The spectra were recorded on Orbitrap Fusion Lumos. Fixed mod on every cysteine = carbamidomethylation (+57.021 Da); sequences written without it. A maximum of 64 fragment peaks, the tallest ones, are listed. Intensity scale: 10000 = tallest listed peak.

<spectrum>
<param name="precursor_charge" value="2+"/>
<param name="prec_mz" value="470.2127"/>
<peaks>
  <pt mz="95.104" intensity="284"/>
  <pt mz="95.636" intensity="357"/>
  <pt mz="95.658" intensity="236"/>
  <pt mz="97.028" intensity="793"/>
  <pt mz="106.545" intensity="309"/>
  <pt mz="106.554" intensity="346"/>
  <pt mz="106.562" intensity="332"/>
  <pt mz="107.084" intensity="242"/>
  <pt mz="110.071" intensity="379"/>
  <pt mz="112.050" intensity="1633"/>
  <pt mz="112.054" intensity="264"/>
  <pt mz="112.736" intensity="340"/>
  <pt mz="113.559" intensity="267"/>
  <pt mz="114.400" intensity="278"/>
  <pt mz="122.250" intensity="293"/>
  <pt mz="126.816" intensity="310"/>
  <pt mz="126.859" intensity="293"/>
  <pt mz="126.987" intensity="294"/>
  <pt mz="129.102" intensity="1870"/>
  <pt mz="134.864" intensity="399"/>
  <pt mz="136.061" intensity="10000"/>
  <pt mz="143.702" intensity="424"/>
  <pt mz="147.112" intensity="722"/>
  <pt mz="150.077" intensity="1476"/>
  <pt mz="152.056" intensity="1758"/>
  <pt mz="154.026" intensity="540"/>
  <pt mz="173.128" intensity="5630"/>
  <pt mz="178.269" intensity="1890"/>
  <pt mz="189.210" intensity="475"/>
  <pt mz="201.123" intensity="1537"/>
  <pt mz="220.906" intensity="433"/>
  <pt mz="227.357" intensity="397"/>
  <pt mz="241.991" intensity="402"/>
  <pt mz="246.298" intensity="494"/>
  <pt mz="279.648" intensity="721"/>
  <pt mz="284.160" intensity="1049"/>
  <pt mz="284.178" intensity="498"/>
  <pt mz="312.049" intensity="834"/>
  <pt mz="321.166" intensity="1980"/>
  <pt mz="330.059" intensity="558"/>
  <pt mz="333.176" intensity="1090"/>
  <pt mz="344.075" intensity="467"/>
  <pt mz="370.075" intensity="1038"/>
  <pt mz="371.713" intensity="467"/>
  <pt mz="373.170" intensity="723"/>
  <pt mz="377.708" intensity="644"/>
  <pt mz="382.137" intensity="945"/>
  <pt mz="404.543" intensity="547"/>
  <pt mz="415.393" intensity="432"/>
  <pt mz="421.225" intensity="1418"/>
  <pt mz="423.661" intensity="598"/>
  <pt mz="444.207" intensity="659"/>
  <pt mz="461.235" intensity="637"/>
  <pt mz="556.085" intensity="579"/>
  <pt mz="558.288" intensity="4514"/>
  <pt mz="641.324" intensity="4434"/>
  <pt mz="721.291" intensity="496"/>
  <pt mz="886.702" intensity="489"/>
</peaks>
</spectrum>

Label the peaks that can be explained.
{"147.112": "y1 +K", "333.176": "y3 +GE", "461.235": "y4 +Q", "558.288": "y5 +P", "279.648": "y5^2+", "201.123": "b2 +SL", "382.137": "b3 +T[Phospho]", "129.102": "y1-H2O", "444.207": "y4-NH3", "641.324": "y6-H3PO4", "721.291": "y6-H2O", "321.166": "y6-H3PO4^2+", "377.708": "y7-H3PO4^2+", "284.160": "b3-H3PO4", "173.128": "a2", "421.225": "parent-H3PO4^2+"}

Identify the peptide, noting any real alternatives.
SLT[Phospho]PQGEK
How sure: 99%
Other contenders: none